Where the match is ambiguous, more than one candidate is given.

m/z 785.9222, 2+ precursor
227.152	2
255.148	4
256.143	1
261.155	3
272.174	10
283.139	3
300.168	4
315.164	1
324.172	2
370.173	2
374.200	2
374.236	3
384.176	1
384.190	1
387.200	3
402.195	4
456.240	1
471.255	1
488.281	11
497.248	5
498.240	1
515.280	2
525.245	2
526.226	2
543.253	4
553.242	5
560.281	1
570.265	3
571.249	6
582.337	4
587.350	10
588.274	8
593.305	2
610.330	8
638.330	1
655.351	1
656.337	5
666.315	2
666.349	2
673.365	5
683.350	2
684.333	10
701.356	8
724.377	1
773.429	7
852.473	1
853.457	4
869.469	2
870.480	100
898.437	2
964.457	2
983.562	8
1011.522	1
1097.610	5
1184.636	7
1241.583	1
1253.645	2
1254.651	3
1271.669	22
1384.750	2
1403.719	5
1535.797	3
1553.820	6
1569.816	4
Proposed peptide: WLSSNIPWVNIGGK
Confidence: 0.99
Chemical formula: C74H111N19O19
Calculated mass: 1569.8304 Da
Intensity explained: 76%
Bonds covered: 11 of 13
Measured neutral mass: 1569.830 Da
Peak assignments: 870.480 = y8, 1271.669 = y12, 488.281 = y5, 272.174 = a2, 587.350 = y6, 684.333 = b6-NH3, 701.356 = b6, 610.330 = int. PWVNI, 588.274 = b5, 983.562 = y9, 1184.636 = y11, 773.429 = y7, 571.249 = b5-NH3, 1097.610 = y10, 673.365 = a6, 497.248 = int. PWVN, 853.457 = y8-NH3, 300.168 = b2, 402.195 = int. LSSN, 261.155 = y3, 387.200 = b3, 570.265 = b5-H2O, 1254.651 = y12-NH3, 374.236 = y4, 1384.750 = y13, 1253.645 = y12-H2O, 683.350 = b6-H2O, 315.164 = int. SNI, 471.255 = y5-NH3, 560.281 = a5

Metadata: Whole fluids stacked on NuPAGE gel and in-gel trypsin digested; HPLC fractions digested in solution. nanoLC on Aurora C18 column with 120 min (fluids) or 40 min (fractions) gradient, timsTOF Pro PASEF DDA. Protein cleavage by trypsin. Spectra from timsTOF Pro.